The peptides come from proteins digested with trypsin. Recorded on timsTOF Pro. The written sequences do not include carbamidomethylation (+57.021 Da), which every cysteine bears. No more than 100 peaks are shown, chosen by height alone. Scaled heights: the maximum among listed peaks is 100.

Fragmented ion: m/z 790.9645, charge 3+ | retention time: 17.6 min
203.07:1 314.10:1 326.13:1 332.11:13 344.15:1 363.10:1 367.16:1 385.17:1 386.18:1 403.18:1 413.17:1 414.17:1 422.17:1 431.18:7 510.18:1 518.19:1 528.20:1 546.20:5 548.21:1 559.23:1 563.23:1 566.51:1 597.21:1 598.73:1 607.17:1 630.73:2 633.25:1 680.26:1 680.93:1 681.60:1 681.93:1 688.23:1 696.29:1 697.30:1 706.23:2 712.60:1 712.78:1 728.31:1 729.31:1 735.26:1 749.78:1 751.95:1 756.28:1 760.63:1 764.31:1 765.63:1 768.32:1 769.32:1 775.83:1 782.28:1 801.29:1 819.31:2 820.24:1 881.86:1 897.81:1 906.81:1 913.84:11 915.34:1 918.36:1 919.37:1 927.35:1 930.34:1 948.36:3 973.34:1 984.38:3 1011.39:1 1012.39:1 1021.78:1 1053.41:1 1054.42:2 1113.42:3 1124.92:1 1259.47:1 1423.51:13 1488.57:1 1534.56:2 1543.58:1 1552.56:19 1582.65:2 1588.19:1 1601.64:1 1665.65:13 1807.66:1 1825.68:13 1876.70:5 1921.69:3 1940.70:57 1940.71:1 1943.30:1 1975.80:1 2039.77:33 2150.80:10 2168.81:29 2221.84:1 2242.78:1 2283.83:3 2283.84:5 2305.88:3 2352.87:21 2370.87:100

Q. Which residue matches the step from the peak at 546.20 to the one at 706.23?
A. The observed gap, 160.03, agrees with the residue mass of cysteine (C) with carbamidomethylation, 160.03.

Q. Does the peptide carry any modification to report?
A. Yes, the following: oxidation on M10.

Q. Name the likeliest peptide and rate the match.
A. SDEVDCLEYM(ox)EGCAHHCDK (0.99)

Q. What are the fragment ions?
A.
y3: 422.17
y4: 559.23
y5: 696.29
y7: 927.35
y8: 984.38
y9: 1113.42
y10^2: 630.73
y11: 1423.51
y12: 1552.56
y13: 1665.65
y14: 1825.68
y15: 1940.70
y16: 2039.77
y17: 2168.81
y18: 2283.84
b2: 203.07
b3: 332.11
b4: 431.18
b5: 546.20
b6: 706.23
b7: 819.31
b8: 948.36
y9-H2O^2: 548.21
y10-CH4SO^2: 598.73
y12-CH4SO: 1488.57
y12-H2O: 1534.56
y13-CH4SO: 1601.64
y14-H2O: 1807.66
y15-CH4SO: 1876.70
y16-H2O^2: 1011.39
y17-H2O: 2150.80
b3-H2O: 314.10
b4-H2O: 413.17
b5-H2O: 528.20
b6-H2O: 688.23
b8-H2O: 930.34
a4: 403.18
precursor: 2370.87
int DEV-H2O: 326.13
int DEV: 344.15
int DCLE: 518.19
b4-H2O M+1: 414.17

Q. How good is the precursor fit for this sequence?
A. The error is +2.5 ppm relative to the theoretical m/z of 790.9625.

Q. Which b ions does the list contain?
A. b2, b3, b4, b5, b6, b7 and b8.